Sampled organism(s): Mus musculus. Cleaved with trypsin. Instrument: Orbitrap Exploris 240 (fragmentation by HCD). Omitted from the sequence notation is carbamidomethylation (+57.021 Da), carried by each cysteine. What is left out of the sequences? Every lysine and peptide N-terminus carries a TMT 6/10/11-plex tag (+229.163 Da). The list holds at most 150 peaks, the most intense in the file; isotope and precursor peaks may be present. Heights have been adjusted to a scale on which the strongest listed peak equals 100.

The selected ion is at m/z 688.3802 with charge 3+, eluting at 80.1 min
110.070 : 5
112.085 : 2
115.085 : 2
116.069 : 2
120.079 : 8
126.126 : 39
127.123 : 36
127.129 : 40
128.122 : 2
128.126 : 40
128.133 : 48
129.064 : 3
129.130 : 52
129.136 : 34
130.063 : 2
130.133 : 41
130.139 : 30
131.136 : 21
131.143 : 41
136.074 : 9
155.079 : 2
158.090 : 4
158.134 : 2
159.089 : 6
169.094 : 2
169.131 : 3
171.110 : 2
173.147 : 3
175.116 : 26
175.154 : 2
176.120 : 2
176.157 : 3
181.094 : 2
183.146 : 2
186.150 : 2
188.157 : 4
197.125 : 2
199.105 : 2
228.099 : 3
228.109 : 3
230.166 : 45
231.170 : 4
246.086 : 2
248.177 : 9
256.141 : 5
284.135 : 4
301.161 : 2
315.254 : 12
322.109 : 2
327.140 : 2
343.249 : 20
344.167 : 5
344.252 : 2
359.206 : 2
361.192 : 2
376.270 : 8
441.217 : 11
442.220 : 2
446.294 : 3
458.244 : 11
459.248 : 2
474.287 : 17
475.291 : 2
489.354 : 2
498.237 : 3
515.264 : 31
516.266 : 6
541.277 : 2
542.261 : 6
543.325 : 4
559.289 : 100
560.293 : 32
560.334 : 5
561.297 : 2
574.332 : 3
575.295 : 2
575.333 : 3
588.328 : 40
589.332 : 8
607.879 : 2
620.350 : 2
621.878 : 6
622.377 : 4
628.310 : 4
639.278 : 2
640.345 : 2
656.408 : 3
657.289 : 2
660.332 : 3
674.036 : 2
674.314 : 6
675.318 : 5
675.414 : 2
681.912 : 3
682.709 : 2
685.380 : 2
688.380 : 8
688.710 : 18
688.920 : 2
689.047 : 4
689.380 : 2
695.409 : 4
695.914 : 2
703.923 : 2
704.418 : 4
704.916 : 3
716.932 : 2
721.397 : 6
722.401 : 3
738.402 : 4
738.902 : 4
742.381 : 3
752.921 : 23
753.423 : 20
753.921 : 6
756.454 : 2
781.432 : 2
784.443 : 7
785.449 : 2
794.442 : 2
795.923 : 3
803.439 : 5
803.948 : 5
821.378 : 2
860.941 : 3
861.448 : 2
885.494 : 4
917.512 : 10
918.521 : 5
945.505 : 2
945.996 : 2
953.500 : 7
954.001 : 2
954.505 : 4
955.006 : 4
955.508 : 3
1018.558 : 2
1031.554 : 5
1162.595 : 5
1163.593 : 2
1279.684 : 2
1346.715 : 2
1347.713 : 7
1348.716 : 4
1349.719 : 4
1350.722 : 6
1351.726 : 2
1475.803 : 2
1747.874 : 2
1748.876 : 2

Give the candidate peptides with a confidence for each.
LMNPVTKFN(deam)TPWR
Confidence: very high
Next best: n/a

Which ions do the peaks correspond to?
immonium R-NH3 112.09
immonium F 120.08
reporter ion 126.13
reporter ion 127.12
reporter ion 127.13
reporter ion 128.12
reporter ion 128.13
reporter ion 128.13
reporter ion 129.13
reporter ion 129.14
reporter ion 130.13
reporter ion 130.14
reporter ion 131.14
reporter ion 131.14
y1-NH3 158.09
immonium W 159.09
internal-PV-CO 169.13
internal-TP-CO 171.11
y1 175.12
y1 M+1 176.12
internal-TP-H2O 181.09
internal-PV 197.13
internal-TP 199.11
whole tag 230.17
whole tag M+1 231.17
internal-MN 246.09
internal-PW-CO 256.14
internal-PW 284.14
a1 315.25
b1 343.25
y2-NH3 344.17
b1 M+1 344.25
y2 361.19
y3-NH3 441.22
y3-NH3 M+1 442.22
a2 446.29
y3 458.24
y3 M+1 459.25
b2 474.29
b2 M+1 475.29
y4-H2O 541.28
y4-NH3 542.26
y4 559.29
y4 M+1 560.29
a3 560.33
y4 M+2 561.30
b3 588.33
b3 M+1 589.33
internal-KFN(deam) 620.35
b7++ 621.88
b7++ M+1 622.38
y8++ 640.35
y5-NH3 657.29
y5 674.31
y5 M+1 675.32
precursor-NH3+++ 682.71
b4 685.38
precursor+++ 688.38
precursor+++ M+1 688.71
precursor+++ M+2 689.05
precursor+++ M+3 689.38
b8++ 695.41
b8++ M+1 695.91
internal-TKFN(deam) 721.40
internal-TKFN(deam) M+1 722.40
y10++ 738.40
y10++ M+1 738.90
b9++ 752.92
b9++ M+1 753.42
b9++ M+2 753.92
a5 756.45
b5 784.44
b5 M+1 785.45
b10-H2O++ 794.44
b10++ 803.44
b10++ M+1 803.95
y6 821.38
y12++ 860.94
y12++ M+1 861.45
b6 885.49
internal-PVTKFN(deam) 917.51
internal-PVTKFN(deam) M+1 918.52
y8 1279.68
y10 1475.80

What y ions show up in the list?
y1, y2, y3, y4, y5, y6, y8, y10 and y12.

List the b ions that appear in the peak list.
b1, b2, b3, b4, b5, b6, b7, b8, b9 and b10.

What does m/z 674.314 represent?
Peak at m/z 674.314, assigned y5: the last 5 residues (NTPWR), charge 1+.